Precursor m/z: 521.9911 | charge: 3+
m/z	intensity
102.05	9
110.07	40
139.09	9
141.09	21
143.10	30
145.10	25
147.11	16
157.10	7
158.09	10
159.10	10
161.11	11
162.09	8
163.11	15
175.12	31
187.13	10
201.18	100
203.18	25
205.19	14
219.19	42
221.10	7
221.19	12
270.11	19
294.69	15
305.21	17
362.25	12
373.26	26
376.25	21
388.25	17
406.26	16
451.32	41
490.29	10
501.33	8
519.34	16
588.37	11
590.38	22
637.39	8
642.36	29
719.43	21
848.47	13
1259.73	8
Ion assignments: 175.12 y1, 187.13 y3^2, 373.26 y3, 376.25 b1, 490.29 b2, 642.36 y6
Best candidate: (itraq8)-ANK(itraq8)PGDVVR
Probability: 90%
Chemical formula: C54[13C]14H118N20[15N]2O19
Calculated mass: 1562.9354 Da
Mass error: +10.3 ppm
Matched intensity: 16%
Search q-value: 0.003
Order not fixed by the main ion series: P4-D6

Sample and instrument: The sample is from Homo sapiens. Sample details: strain: Calu-3; material: cells. The digesting enzyme was trypsin. Acquisition instrument: TripleTOF 5600.